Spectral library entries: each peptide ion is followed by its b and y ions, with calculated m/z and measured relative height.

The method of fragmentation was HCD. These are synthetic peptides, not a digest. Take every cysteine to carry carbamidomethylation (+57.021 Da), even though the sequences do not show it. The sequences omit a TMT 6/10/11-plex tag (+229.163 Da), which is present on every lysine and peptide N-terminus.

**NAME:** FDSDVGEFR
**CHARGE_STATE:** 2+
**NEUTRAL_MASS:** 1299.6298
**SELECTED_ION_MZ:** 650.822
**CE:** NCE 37
质荷比|相对强度|归属
175.119|509|y1
322.187|999|y2
377.239|120|b1
451.230|20|y3
492.266|370|b2
508.251|70|y4
579.298|70|b3
607.320|869|y5
694.325|909|b4
722.347|30|y6
793.393|130|b5
809.379|300|y7
850.414|200|b6
924.406|60|y8
979.457|280|b7

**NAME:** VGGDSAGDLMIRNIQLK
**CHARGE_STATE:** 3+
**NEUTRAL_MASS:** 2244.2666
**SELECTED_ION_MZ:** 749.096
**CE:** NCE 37
质荷比|相对强度|归属
329.239|320|b1
376.276|380|y1
386.260|80|b2
443.282|40|b3
489.360|190|y2
500.827|30|y6++
558.308|370|b4
617.418|190|y3
622.889|30|y8++
645.341|70|b5
679.431|999|y9++
701.372|80|b12++
716.378|50|b6
730.502|100|y4
736.945|10|y10++
758.393|40|b13++
765.455|30|y11++
773.399|30|b7
800.974|30|y12++
814.935|20|b14++
844.490|290|y13++
878.964|60|b15++
888.426|440|b8
902.003|10|y14++
930.514|30|y15++
935.506|40|b16++
959.025|230|y16++
1001.510|90|b9
1132.551|70|b10
1245.635|20|b11
1357.855|10|y9

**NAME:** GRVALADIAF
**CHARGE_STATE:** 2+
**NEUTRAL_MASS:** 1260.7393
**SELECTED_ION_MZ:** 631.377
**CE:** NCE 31
质荷比|相对强度|归属
166.086|60|y1
237.123|60|y2
399.263|20|b6++
456.777|999|b7++
513.319|240|b8++
548.837|360|b9++
912.546|90|b7
1025.630|30|b8
1096.668|20|b9

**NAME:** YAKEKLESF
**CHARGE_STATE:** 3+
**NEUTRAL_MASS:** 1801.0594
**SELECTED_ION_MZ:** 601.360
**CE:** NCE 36
质荷比|相对强度|归属
166.086|216|y1
253.118|176|y2
393.234|549|b1
411.268|98|b3++
464.271|255|b2
475.789|431|b4++
669.905|294|y7++
705.424|999|y8++
775.482|196|b7++
818.997|78|b8++
821.529|78|b3
852.503|470|y5
950.571|98|b4
981.545|333|y6

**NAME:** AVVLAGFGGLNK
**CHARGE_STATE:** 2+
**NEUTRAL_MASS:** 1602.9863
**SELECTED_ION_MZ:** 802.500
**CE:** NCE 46
质荷比|相对强度|归属
301.207|999|b1
376.276|160|y1
400.276|859|b2
490.319|110|y2
499.344|480|b3
603.403|30|y3
612.428|170|b4
660.424|30|y4
683.465|60|b5
717.446|50|y5
740.487|50|b6
864.514|20|y6
921.536|40|y7
992.573|20|y8
1105.657|10|y9

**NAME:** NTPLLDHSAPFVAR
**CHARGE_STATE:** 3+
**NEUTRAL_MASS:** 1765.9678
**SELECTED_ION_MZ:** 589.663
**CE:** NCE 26
质荷比|相对强度|归属
175.119|70|y1
246.156|10|y2
295.176|10|y5++
344.213|10|b1
442.741|330|y8++
445.261|80|b2
500.254|110|y9++
510.787|320|b7++
554.303|370|b8++
556.796|50|y10++
589.346|999|y5
589.822|250|b9++
638.348|10|b10++
655.398|180|b4
660.383|240|y6
661.864|20|y12++
711.883|30|b11++
712.388|40|y13++
747.415|360|y7
761.417|30|b12++
768.482|80|b5
796.935|30|b13++
883.509|290|b6
999.501|50|y9
1112.585|10|y10

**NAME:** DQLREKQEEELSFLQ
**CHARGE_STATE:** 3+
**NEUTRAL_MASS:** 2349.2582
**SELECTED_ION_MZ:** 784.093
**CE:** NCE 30
质荷比|相对强度|归属
147.076|599|y1
260.160|400|y2
345.197|599|b1
872.468|400|b10++
929.010|400|b11++
972.526|999|b12++
1003.541|400|y14++
1046.060|999|b13++
1102.602|400|b14++

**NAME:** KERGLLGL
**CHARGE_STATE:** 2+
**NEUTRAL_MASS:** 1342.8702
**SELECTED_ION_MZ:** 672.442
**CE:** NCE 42
质荷比|相对强度|归属
189.123|425|y2
302.207|150|y3
415.292|175|y4
465.300|524|b4++
521.842|575|b5++
578.384|549|b6++
587.428|425|b1
606.895|524|b7++
628.414|999|y6
716.471|475|b2
757.457|350|y7

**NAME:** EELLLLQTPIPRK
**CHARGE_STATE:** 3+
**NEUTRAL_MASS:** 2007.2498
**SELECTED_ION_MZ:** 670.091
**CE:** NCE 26
质荷比|相对强度|归属
315.218|111|y3++
359.213|500|b1
376.276|222|y1
420.287|333|y5++
470.811|500|y6++
488.255|611|b2
534.840|278|y7++
591.382|444|y8++
601.339|389|b3
647.924|500|y9++
704.466|777|y10++
714.424|500|b4
761.008|999|y11++
825.529|999|y12++
827.508|833|b5
839.566|555|y5
940.592|500|b6
1068.673|444|y7
1169.698|222|b8
1181.757|111|y8

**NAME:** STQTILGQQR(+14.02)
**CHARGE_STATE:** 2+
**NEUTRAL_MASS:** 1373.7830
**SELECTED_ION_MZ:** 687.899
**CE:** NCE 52
质荷比|相对强度|归属
189.135|939|y1
317.202|699|b1
418.250|500|b2
502.273|200|y4
546.308|999|b3
615.357|90|y5
647.356|959|b4
728.441|40|y6
760.440|180|b5
829.489|30|y7
873.524|40|b6
930.546|30|b7
1058.595|30|y9

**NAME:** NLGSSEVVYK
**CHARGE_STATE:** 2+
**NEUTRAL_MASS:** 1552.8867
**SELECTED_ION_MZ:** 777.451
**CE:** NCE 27
质荷比|相对强度|归属
344.213|859|b1
376.276|849|y1
457.297|899|b2
514.319|320|b3
539.339|999|y2
601.351|280|b4
638.407|559|y3
688.383|190|b5
737.476|440|y4
817.425|529|b6
866.518|130|y5
916.494|410|b7
953.551|200|y6
1015.562|470|b8
1040.583|150|y7
1097.604|480|y8
1178.625|240|b9
1210.688|220|y9

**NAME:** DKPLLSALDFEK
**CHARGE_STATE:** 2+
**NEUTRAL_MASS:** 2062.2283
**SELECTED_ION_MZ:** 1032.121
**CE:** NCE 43
质荷比|相对强度|归属
345.197|679|b1
376.276|999|y1
505.318|280|y2
556.858|100|b6++
592.376|40|b7++
648.918|20|b8++
652.387|739|y3
702.455|549|b2
706.432|110|b9++
767.414|190|y4
799.508|170|b3
860.026|60|y11++
880.498|100|y5
912.592|260|b4
951.535|70|y6
1025.676|180|b5
1038.567|130|y7
1112.708|110|b6
1151.651|60|y8
1183.745|60|b7
1264.735|30|y9
1296.829|20|b8
1361.788|120|y10
1411.856|130|b9
1558.925|10|b10

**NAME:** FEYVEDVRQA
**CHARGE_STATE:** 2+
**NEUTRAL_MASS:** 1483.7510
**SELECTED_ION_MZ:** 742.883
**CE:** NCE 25
质荷比|相对强度|归属
218.114|10|y2
374.215|20|y3
377.239|40|b1
473.283|999|y4
506.281|60|b2
588.310|30|y5
634.330|130|b8++
669.345|20|b3
698.359|60|b9++
717.353|10|y6
768.413|30|b4
816.421|10|y7
897.456|30|b5
979.484|30|y8
1012.482|460|b6
1108.527|20|y9
1111.551|20|b7

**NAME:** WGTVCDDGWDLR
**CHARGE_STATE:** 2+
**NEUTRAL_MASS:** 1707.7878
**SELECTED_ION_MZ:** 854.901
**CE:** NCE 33
质荷比|相对强度|归属
175.119|170|y1
288.203|999|y2
416.250|150|b1
473.271|30|b2
574.319|110|b3
646.331|410|y5
673.387|110|b4
761.358|200|y6
833.418|20|b5
948.445|130|b6
1036.415|50|y8
1063.472|200|b7
1120.493|70|b8
1236.531|30|y10
1293.553|150|y11
1421.599|270|b10